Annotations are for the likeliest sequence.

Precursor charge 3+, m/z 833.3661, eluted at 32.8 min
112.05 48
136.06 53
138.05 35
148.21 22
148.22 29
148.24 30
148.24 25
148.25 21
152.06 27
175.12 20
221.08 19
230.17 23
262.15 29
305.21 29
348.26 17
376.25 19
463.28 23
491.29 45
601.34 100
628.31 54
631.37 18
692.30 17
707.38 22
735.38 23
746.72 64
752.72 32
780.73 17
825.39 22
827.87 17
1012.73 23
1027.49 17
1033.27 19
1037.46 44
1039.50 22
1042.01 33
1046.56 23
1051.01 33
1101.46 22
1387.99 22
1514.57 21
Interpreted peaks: 175.12 (y1), 262.15 (y2), 692.30 (y6), 376.25 (b1), 463.28 (b2), 631.37 (b4), 491.29 (b7^2), 628.31 (y6-64), 1101.46 (y10-98), 601.34 (b9-98^2), 707.38 (b11-98^2), 348.26 (a1), 305.21 (tag ion)
Likeliest peptide: [TMTpro]-ASPAPPRHT[Phospho]PDQS[Phospho]PGM[Oxidation]ESR
Confidence: confident
Runners-up: -
Modifications: a TMTpro tag on the N-terminus, phosphorylation on T9, phosphorylation on S13 and oxidation on M16; Monoisotopic mass: 2497.0783 Da; Precursor mass error: -0.7 ppm; Matched intensity: 35%; Protein's organism: Homo sapiens; Measured neutral mass: 2497.076 Da; Order not shown by the fragments: P3-A4, P5-R7, H8-S13, P14-E17

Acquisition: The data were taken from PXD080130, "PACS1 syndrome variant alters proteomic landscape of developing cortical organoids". The sample under study is from Homo sapiens. The sample: material: cortical organoids. Peptides were produced with trypsin as the protease. Spectra from Orbitrap Fusion Lumos, fragmentation method HCD.